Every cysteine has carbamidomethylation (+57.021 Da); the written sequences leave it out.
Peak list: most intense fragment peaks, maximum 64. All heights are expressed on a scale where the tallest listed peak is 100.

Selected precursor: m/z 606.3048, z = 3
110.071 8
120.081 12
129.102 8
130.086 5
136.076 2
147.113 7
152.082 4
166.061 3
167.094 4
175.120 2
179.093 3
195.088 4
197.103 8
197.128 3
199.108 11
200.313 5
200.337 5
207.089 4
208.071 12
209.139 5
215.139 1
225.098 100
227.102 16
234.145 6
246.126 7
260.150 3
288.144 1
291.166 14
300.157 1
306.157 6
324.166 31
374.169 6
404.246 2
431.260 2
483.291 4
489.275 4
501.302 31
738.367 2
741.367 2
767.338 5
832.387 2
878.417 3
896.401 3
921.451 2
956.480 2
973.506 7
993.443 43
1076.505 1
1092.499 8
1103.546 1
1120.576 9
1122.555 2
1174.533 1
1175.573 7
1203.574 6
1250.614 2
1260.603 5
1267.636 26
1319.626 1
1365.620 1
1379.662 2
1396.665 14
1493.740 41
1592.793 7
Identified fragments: y1 +K = 147.113, y2 +S = 234.145, y3 +G = 291.166, y4 +L = 404.246, y5 +P = 501.302, y9 = 973.506, y10 +F = 1120.576, y11 +F = 1267.636, y13 +PE = 1493.740, y14 +V = 1592.793, b2 +SH = 225.098, b3 +V = 324.166, y1-H2O = 129.102, y1-NH3 = 130.086, y5-H2O = 483.291, y6-NH3++ = 300.157, y9-NH3 = 956.480, y10-NH3 = 1103.546, y11-NH3 = 1250.614, y12-NH3 = 1379.662, y13-H2O++ = 738.367, b2-H2O = 207.089, b3-H2O = 306.157, a2 = 197.103, int. VP = 197.128, int. PE-CO = 199.108, int. PE = 227.102, int. PEF = 374.169, H immonium = 110.071, F immonium = 120.081
Matches: {"SHVPEFFSNRDPLGSK": "confident, 99%"}
Mods: none | Elemental formula: C81H121N23O25 | Monoisotopic mass: 1815.8904 Da | Error: +1.2 ppm | Share of listed intensity explained: 69% | Source protein: Uncharacterized protein LOC413056 (LOC413056, A0A7M7MY60) | Protein's organism: Apis mellifera | Order taken from the database: S1-H2, P4-E5, S8-D11

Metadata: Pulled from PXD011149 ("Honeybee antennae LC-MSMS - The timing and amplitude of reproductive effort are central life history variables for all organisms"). Biological source: Apis mellifera. The protease used was trypsin. Mass spectrometer used: Q Exactive.